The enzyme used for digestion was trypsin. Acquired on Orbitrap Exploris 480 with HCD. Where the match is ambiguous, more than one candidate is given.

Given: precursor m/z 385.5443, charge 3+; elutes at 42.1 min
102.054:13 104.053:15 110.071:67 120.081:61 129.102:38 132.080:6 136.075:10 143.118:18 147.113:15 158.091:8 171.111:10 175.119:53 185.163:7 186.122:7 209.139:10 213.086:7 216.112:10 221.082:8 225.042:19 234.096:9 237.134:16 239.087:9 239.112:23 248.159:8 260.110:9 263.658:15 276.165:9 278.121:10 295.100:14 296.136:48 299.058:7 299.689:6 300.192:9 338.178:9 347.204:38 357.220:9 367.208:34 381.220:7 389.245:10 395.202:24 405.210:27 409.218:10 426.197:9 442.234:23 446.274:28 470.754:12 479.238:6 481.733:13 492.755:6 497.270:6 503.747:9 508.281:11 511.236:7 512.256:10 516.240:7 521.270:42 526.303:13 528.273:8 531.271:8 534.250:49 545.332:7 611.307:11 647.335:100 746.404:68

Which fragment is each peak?
175.12 -> y1 +R, 405.21 -> y3 +TE, 534.25 -> y4 +E, 647.34 -> y5 +I, 746.40 -> y6 +V, 442.23 -> y7++ +H, 492.76 -> y8++ +T, 521.27 -> y9++ +G, 171.11 -> b2 +LG, 409.22 -> b4 +TH, 508.28 -> b5 +V, 158.09 -> y1-NH3, 516.24 -> y4-H2O, 512.26 -> y9-H2O++, 143.12 -> a2, 381.22 -> a4, 209.14 -> internal HV-CO, 237.13 -> internal HV, 239.11 -> internal TH, 296.14 -> internal GTH, 395.20 -> internal GTHV, 102.05 -> imm E, 110.07 -> imm H

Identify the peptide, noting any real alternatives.
LGTHVIETER
Conf.: 0.99
Next best: none

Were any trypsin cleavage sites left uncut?
No.

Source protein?
Two-component response regulator transcriptional regulatory protein (RL2277, Q1MGZ8, Rhizobium johnstonii), residues 201 to 210 (shared; other genes: 1).